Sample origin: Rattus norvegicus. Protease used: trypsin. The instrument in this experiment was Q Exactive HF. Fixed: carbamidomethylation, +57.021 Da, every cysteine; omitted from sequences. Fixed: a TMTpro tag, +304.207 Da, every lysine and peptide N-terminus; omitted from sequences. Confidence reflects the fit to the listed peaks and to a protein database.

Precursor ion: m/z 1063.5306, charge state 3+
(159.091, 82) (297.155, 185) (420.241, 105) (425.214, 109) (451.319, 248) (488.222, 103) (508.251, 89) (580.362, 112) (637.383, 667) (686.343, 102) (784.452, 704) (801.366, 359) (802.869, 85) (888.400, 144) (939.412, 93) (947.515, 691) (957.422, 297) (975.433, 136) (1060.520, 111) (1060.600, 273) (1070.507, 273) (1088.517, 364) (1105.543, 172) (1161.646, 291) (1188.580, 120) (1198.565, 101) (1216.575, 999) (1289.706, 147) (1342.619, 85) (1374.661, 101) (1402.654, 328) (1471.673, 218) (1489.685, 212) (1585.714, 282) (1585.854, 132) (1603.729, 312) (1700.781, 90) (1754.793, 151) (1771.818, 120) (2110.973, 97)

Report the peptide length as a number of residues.
Length: 22 residues.

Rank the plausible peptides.
DHEDSSLQWSNPAQQTLYFGEK (confidence 99%)

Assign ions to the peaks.
y1 at 451.319; y2 at 580.362; y3 at 637.383; y4 at 784.452; y5 at 947.515; y6 at 1060.600; y7 at 1161.646; y8 at 1289.706; y11 at 1585.854; b1 at 420.241; b3 at 686.343; b4 at 801.366; b5 at 888.400; b6 at 975.433; b6(2+) at 488.222; b7 at 1088.517; b8 at 1216.575; b9 at 1402.654; b10 at 1489.685; b11 at 1603.729; b12 at 1700.781; b13 at 1771.818; b6-H2O at 957.422; b7-H2O at 1070.507; b8-H2O at 1198.565; b10-H2O at 1471.673; b11-H2O at 1585.714; b13-NH3 at 1754.793; b16-H2O at 2110.973; a7 at 1060.520; a8 at 1188.580; a9 at 1374.661; PAQ internal at 297.155; PAQQ internal at 425.214; immonium W at 159.091

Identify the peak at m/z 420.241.
The peak at m/z 420.241 is b1: the first residue (D), charge 1+.